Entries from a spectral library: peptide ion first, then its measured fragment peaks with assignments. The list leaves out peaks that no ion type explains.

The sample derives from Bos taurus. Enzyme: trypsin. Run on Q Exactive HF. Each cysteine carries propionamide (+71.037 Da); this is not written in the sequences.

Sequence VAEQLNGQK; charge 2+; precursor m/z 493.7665
72.081,682 imm(V)
84.045,128 imm(E-H2O)
84.081,108 imm(K-NH3)
86.097,999 imm(L/I)
102.055,161 imm(E)
129.102,245 y1-H2O
130.085,69 y1-NH3
143.118,353 a2
147.113,271 y1
171.112,294 b2
173.092,49 int(AE-CO)
201.087,49 int(AE)
332.191,86 y3
446.237,108 y4
559.316,160 y5
670.351,53 y6-NH3
687.372,71 y6
816.419,150 y7
887.456,103 y8
Confidence: 99%

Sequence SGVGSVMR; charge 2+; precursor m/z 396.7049
60.045,77 a1
72.081,999 imm(V)
117.066,60 a2
129.102,113 int(GV-CO)
145.061,118 b2
157.097,69 int(GV)
175.119,78 y1
216.135,17 a3
226.119,36 b3-H2O
244.130,61 b3
289.134,21 y2-NH3
306.161,36 y2
315.675,20 y6-H2O++
387.701,33 prec-H2O++
405.227,39 y3
492.259,95 y4
531.268,37 y5-H2O
549.280,602 y5
648.350,46 y6
705.371,30 y7
Confidence: 99%

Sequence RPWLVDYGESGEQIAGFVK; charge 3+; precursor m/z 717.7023
185.165,861 int(LV-CO)
187.072,404 int(GE)
213.159,999 int(LV)
246.181,317 y2
254.160,218 b2
274.104,271 int(GES)
315.132,249 int(GEQ)
450.271,381 y4
521.307,761 y5
553.324,327 b4
634.393,537 y6
652.389,350 b5
762.451,483 y7
767.417,939 b6
891.490,276 y8
930.483,500 b7
948.511,524 y9
987.501,531 b8
1035.542,554 y10
1116.545,440 b9
1221.621,952 y12
Confidence: 99%

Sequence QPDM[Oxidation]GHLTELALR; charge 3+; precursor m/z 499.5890
110.072,502 imm(H)
158.093,203 y1-NH3
175.119,691 y1
209.092,524 b2-NH3
288.203,986 y2
332.629,419 b6-H2O++
359.239,618 y3
472.321,649 y4
493.583,483 prec-H2O+++
505.294,240 y9++
583.362,198 y5-H2O
601.366,508 y5
636.328,196 y11++
664.248,281 b6-H2O
702.413,999 y6
815.499,428 y7
Confidence: 99%

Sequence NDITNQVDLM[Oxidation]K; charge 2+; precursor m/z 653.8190
147.112,193 y1
202.082,315 a2
215.138,160 int(IT)
230.077,999 b2
294.149,195 y2
343.160,675 b3
522.255,291 y4
621.324,229 y5
900.479,238 y8-CH4SO
964.473,553 y8
Confidence: 99%

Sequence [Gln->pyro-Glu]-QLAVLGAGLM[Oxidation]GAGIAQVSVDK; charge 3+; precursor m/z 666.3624
143.118,344 int(AV-CO)
171.113,151 int(AV)
186.087,234 int(GAG)
242.151,143 int(LGA)
262.138,152 y2
296.160,287 b3
299.169,225 int(AQV)
367.235,999 a4
395.228,946 b4
412.252,143 int(IAQV)
448.240,583 y4
508.309,201 b5
547.305,374 y5
565.333,202 b6
675.366,207 y6
746.399,865 y7
916.509,695 y9
987.548,204 y10
1044.570,642 y11
1127.605,142 y12-CH4SO
Confidence: 99%